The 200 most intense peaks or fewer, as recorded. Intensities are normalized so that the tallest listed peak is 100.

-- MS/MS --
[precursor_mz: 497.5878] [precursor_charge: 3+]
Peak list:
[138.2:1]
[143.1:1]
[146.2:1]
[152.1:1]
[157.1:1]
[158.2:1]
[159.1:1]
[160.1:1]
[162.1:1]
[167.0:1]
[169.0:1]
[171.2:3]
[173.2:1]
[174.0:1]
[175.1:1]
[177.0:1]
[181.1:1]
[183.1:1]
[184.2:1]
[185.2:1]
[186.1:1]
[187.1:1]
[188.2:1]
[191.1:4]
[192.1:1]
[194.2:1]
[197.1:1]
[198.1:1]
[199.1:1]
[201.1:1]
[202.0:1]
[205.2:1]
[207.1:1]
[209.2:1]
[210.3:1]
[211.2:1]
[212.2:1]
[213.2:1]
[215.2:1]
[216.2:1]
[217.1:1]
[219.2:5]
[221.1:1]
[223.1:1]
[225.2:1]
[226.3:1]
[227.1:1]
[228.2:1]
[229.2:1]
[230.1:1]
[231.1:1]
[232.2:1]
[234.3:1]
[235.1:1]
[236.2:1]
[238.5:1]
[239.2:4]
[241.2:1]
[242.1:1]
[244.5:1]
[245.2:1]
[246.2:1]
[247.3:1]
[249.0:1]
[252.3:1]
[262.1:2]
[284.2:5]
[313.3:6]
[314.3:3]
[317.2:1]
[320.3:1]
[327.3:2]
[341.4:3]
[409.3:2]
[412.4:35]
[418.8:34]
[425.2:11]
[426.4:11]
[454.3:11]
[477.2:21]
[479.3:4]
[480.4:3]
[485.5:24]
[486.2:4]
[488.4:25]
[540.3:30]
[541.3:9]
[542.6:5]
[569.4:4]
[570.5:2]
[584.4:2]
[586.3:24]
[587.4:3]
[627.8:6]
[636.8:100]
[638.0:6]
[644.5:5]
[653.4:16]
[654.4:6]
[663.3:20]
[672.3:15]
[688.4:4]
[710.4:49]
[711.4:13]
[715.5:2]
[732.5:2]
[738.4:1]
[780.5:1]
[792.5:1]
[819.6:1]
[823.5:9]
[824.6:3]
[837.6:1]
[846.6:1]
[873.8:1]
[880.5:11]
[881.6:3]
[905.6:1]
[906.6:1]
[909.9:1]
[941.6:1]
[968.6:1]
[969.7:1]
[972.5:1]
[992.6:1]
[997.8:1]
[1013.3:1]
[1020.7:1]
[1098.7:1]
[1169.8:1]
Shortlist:
- FATSDLNDLYR(+10)R(+10) (high, 99%)
Mods: a heavy SILAC label on R11 and a heavy SILAC label on R12
Theoretical neutral mass: 1489.7428 Da
Precursor mass error: -0.8 ppm
Intensity explained: 35%
Cleavages seen: 5 of 11
Precursor neutral mass: 1489.742 Da
Order not shown by the fragments: L6-R12
Explained peaks: y10++ 636.8, y7++ 485.5, y9++ 586.3, y11-H2O++ 663.3, y11++ 672.3, y10+++ 425.2, y8++ 542.6, b2+ 219.2, a2+ 191.1

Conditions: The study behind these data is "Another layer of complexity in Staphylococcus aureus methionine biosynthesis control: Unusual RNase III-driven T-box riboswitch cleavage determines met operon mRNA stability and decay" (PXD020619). Source organism: Staphylococcus aureus subsp. aureus str. Newman. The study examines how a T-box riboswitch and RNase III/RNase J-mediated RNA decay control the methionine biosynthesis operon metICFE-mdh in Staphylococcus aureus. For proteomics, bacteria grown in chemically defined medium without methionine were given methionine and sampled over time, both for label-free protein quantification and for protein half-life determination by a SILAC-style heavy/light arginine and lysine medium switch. Experimental condition: strain: Newman; material: cells; medium: chemically defined medium without methionine; treatment: methionine addition after methionine deprivation; dose: 10 mM methionine. Digestion was done with trypsin. Fragment masses are of low resolution, good to about 0.5 m/z.